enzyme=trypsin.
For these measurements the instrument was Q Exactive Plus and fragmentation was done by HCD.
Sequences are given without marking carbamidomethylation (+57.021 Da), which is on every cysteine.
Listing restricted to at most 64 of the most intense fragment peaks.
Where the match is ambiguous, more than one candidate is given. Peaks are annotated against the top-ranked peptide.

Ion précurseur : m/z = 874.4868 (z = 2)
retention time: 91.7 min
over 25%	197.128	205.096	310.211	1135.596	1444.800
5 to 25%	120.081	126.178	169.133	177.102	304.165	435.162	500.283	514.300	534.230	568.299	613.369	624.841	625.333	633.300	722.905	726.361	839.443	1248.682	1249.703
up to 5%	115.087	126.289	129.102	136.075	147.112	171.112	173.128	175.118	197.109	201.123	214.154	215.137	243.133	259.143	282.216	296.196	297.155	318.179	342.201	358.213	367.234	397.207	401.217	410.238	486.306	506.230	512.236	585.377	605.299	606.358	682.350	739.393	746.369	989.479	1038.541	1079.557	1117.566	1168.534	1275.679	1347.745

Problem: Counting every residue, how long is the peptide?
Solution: 16 residues.

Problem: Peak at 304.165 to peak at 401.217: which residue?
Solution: The residue mass of proline (P) is 97.053, which matches the gap of 97.052.

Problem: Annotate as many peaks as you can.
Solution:
147.112	y1 +K
397.207	y3 +YS
512.236	y4 +D
726.361	y6 +TL
839.443	y7 +L
1038.541	y9 +AQ
1135.596	y10 +P
568.299	y10++
1248.682	y11 +I
624.841	y11++
1347.745	y12 +V
1444.800	y13 +P
722.905	y13++
205.096	b2 +GF
304.165	b3 +V
401.217	b4 +P
500.283	b5 +V
613.369	b6 +I
129.102	y1-H2O
177.102	a2
585.377	a6
169.133	int. VP-CO
197.128	int. VP
215.137	int. LT
296.196	int. VPV
297.155	int. PAQ
310.211	int. PVI
410.238	int. IPAQ
606.358	int. PVIPAQ
120.081	immonium F
136.075	immonium Y

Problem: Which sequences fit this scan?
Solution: GFVPVIPAQLTLDYSK
Conf.: almost certain